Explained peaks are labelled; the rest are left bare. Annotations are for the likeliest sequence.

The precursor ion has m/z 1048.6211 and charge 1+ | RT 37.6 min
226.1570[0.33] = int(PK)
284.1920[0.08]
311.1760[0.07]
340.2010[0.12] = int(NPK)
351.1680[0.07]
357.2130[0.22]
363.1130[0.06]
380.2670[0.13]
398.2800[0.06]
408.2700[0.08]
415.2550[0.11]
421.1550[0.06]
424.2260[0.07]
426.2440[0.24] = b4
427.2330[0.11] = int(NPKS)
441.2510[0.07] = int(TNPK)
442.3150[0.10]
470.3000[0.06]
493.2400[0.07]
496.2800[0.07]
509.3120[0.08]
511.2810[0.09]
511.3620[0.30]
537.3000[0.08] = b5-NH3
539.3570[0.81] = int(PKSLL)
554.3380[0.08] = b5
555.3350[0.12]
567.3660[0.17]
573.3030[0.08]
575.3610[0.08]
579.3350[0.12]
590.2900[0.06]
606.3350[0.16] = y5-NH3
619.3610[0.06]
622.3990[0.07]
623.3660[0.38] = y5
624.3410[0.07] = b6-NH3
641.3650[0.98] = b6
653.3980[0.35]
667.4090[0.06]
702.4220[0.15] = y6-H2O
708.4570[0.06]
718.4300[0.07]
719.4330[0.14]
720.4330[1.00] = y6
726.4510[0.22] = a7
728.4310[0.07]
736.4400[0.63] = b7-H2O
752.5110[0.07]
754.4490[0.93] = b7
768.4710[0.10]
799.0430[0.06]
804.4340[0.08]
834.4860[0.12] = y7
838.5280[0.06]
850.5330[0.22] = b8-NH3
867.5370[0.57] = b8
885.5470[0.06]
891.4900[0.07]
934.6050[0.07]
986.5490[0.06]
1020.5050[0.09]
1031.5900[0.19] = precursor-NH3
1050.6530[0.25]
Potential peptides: {"ITNPKSLLY": "confident, 99%"}
Elemental formula: C49H81N11O14; Monoisotopic mass: 1047.5964 Da; Intensity explained: 63%; Bond coverage: 7 of 8; Observed mass: 1047.614 Da

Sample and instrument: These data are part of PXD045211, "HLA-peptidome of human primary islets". Source species: Homo sapiens. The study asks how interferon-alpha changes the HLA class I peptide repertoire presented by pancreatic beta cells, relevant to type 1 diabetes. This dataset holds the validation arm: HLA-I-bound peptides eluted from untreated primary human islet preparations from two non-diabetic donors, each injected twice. The sample: material: pancreatic islets; clinical group: non-diabetic donor; treatment: none (untreated); extract: HLA class I-bound peptides (W6/32 immunoprecipitation). No protease was used to prepare these peptides. Note that the instrument was timsTOF SCP.